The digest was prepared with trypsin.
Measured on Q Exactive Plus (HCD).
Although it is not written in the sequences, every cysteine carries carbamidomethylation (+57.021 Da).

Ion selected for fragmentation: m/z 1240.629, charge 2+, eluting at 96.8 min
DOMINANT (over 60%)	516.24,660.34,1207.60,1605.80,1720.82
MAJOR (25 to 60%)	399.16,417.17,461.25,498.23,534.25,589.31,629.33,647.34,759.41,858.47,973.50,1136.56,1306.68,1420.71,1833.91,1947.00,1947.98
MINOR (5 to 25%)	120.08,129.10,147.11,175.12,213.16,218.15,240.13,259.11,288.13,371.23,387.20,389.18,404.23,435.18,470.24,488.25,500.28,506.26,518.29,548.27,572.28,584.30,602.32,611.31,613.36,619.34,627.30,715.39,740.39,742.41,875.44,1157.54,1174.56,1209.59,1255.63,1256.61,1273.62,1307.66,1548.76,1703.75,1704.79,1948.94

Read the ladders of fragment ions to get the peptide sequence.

The precursor at m/z 1240.629 with charge 2+ has a neutral mass of 2479.243 Da.

Here is the y series, read from the C-terminus and starting from water plus a proton (19.018):
y1 147.11: +128.09 = K
y2 218.15: +71.04 = A
y3 404.23: +186.08 = W
y4 461.25: +57.02 = G
y5 589.31: +128.06 = Q
y6 660.34: +71.03 = A
y7 759.41: +99.07 = V
y8 858.47: +99.06 = V
y9 973.50: +115.03 = D
y10 1136.56: +163.06 = Y
y11 1207.60: +71.04 = A
y12 1306.68: +99.08 = V
y13 1420.71: +114.03 = N
y14 1548.76: +128.05 = Q
y15 1605.80: +57.04 = G
y16 1720.82: +115.02 = D
y17 1833.91: +113.09 = L/I
y18 1947.00: +113.09 = L/I
From: last y ion; to: whole peptide (MH+); difference: 533.25 = a gap that this step does not resolve

Beginning at a proton (1.007), read the b ions from the N-terminus:
b 435.18: +434.17 = a gap that this step does not resolve
b 534.25: +99.07 = V
b 647.34: +113.09 = L/I
b 875.44: +228.10 = tentatively D + L/I, or E + V, or M + P, or N + N, order unknown
b 1174.56: +299.12 = a gap that this step does not resolve
b 1273.62: +99.06 = V

That gives [gap 434.17]VLLDGQNVAYDVVAQGWAK; these steps do not settle the rest. Any L could be I.

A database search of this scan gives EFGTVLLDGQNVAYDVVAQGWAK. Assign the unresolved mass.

434.17: EFGT, 434.180 by calculation
The peptide's calculated mass is 2479.238 Da.

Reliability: firm, 99%
Identified fragments:
y6	660.34
y11	1207.60
b5-H2O	516.24
y16	1720.82
y15	1605.80
y4	461.25
y10	1136.56
b6-H2O	629.33
b4-H2O	417.17
y7	759.41
y9	973.50
y17	1833.91
y13	1420.71
y8	858.47
y18	1947.00
y12	1306.68
y5	589.31
b6	647.34
b5	534.25
b7-H2O	742.41
b4	435.18
y2	218.15
a6	619.34
b8	875.44
b12-H2O	1255.63
y3	404.23
y1	147.11
y5-NH3	572.28
a5	506.26
b11	1174.56
b12	1273.62
y1-H2O	129.10
b12-NH3	1256.61
y3-NH3	387.20
y14	1548.76
b2-H2O	259.11
immonium F	120.08
int VL	213.16
b16-NH3	1704.79
int GTVL	371.23
b11-NH3	1157.54